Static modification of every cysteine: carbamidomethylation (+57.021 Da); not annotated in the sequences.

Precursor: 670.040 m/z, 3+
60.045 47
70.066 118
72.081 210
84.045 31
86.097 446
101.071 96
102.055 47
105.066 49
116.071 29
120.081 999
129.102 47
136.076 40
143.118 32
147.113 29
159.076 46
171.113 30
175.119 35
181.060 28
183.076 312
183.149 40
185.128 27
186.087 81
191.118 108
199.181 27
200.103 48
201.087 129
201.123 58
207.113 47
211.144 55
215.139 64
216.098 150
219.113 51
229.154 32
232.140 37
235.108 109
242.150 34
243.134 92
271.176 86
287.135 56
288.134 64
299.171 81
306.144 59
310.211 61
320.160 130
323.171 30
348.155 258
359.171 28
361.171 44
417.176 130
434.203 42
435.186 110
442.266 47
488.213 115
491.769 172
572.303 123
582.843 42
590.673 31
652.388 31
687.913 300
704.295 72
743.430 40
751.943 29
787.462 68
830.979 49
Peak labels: 60.045 = S immonium | 70.066 = P immonium | 72.081 = V immonium | 84.045 = Q-NH3 immonium | 86.097 = L/I immonium | 101.071 = Q immonium | 102.055 = a1 | 120.081 = F immonium | 143.118 = internal-LG-CO | 159.076 = internal-SA | 171.113 = internal-LG | 175.119 = y1 | 183.076 = b2-H2O | 183.149 = internal-PI-CO | 191.118 = internal-AF-CO | 200.103 = internal-AQ | 201.087 = b2 | 207.113 = internal-FS-CO | 211.144 = internal-PI | 219.113 = internal-AF | 232.140 = y2 | 235.108 = internal-FS | 287.135 = internal-SAQ | 288.134 = internal-AFS-H2O | 306.144 = internal-AFS | 310.211 = internal-PIV | 320.160 = a3 | 348.155 = b3 | 417.176 = b4-H2O | 434.203 = internal-FSAQ | 435.186 = b4 | 488.213 = b5-H2O | 582.843 = y11^2 | 652.388 = y6 | 687.913 = y13^2 | 743.430 = y14-NH3^2 | 751.943 = y14^2 | 787.462 = y15^2 | 830.979 = y16^2
Peptide call: [Acetyl]-SAFSAQPIVIDGKGHLLGR
Estimated probability: 99%
Close rivals: none close
Modifications: acetylation on the N-terminus
Source protein: Large subunit ribosomal protein L13 (CNAG_06231, J9W0I6)
Taxon: Cryptococcus neoformans
Observed mass: 2007.098 Da
Residues whose order the peaks leave open: S1-A2, P7-I8, V9-K13, G14-L17

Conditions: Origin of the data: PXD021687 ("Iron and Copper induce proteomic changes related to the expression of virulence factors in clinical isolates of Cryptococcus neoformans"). This one is from Cryptococcus neoformans VNI. Conditions of this sample: strain: clinical isolate 2807 (VNI); material: cytoplasmic protein extract of yeast cells; medium: minimal medium. Digest: trypsin. Measured on Q Exactive HF.